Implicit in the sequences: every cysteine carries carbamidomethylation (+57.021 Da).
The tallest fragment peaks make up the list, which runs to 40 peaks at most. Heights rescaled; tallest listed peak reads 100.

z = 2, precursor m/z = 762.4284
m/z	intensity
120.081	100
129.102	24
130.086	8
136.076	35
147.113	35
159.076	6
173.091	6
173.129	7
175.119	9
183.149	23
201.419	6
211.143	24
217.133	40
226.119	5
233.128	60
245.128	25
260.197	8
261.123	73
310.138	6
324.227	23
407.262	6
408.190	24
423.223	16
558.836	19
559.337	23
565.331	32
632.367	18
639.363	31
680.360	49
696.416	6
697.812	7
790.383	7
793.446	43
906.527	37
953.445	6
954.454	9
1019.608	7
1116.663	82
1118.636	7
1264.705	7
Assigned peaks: 147.113: y1 +K; 260.197: y2 +L; 407.262: y3 +F; 565.331: y5 +SA; 680.360: y6 +N[+0.9840]; 793.446: y7 +I; 906.527: y8 +L; 1019.608: y9 +I; 1116.663: y10 +P; 558.836: y10²⁺; 632.367: y11²⁺ +F; 261.123: b2 +YP; 408.190: b3 +F; 129.102: y1-H2O; 130.086: y1-NH3; 233.128: a2; 159.076: int. SA; 183.149: int. PI-CO; 211.143: int. PI; 217.133: int. PF-CO; 245.128: int. PF; 324.227: int. PIL; 120.081: immonium F; 136.076: immonium Y; 559.337: y10²⁺ M+1
Candidate peptides:
- YPFPILIN[+0.9840]SAFLK: 0.99
Chemical formula: C77H114N14O18
Calculated monoisotopic mass: 1522.8436 Da
Precursor mass error: -0.9 ppm
Intensity explained: 86%
Bonds covered: 10 of 12
Protein match: Integrator complex subunit 7 (INTS7, Q9NVH2)

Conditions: The sample was obtained from Homo sapiens. Recorded for this sample: strain: K562; treatment: none (nuclear proteome); extract: nuclear extract, FASP digest; method: label-free, SAX fractionation; fraction: SAX pH 3. Protease used: trypsin. Fragmentation by HCD.